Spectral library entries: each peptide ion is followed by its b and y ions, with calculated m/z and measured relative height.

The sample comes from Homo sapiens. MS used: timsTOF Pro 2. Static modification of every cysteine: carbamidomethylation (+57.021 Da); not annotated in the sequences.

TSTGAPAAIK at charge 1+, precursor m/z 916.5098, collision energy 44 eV
290.135	81	b3
418.193	42	b5
499.324	100	y5
627.382	57	y7
728.430	62	y8
770.404	19	b9
815.462	53	y9

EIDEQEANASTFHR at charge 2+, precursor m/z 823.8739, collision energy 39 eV
560.294	80	y4
647.326	73	y5
718.363	100	y6
744.305	48	b6
815.342	51	b7
832.406	67	y7
903.443	68	y8
929.385	74	b8
1000.422	15	b9
1032.486	68	y9
1160.544	41	y10
1404.614	68	y12

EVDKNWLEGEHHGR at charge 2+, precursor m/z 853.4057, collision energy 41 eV
506.258	81	y4
586.283	73	b5
692.322	87	y6
821.365	100	y7
934.449	62	y8
1234.571	56	y10

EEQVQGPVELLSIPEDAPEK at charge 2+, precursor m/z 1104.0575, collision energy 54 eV
373.208	84	y3
387.151	53	b3
444.245	77	y4
559.272	100	y5
614.278	41	b5
768.352	36	b7
785.368	86	y7
898.452	55	y8
985.484	57	y9
1109.547	60	b10
1211.652	84	y11
1340.694	71	y12

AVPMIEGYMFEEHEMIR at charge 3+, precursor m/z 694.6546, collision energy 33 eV
419.243	47	y3
548.286	68	y4
685.345	30	y5
721.316	27	y11^2+
785.837	68	y12^2+
814.388	39	y6
842.379	73	y13^2+
907.899	100	y14^2+
943.430	71	y7
956.426	83	y15^2+
1090.499	34	y8
1221.539	19	y9

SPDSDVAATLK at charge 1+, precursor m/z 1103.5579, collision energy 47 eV
502.178	46	b5
503.319	82	y5
601.246	100	b6
672.284	59	b7
717.414	14	y7
743.321	55	b8
844.368	47	b9
919.473	45	y9
957.452	72	b10

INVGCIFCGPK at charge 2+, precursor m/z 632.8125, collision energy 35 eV
228.134	37	b2
301.187	32	y3
327.203	21	b3
384.224	30	b4
461.218	31	y4
544.255	41	b5
608.286	28	y5
721.370	40	y6
881.401	17	y7
938.422	100	y8
1037.491	41	y9
1151.534	20	y10

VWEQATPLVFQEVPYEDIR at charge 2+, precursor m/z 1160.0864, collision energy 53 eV
415.198	100	b3
543.256	17	b4
614.293	77	b5
715.341	97	b6
792.389	73	y6
891.457	42	y7
925.478	46	b8
1020.500	47	y8
1024.546	56	b9
1295.627	81	y10
1527.784	24	b13
1604.832	23	y13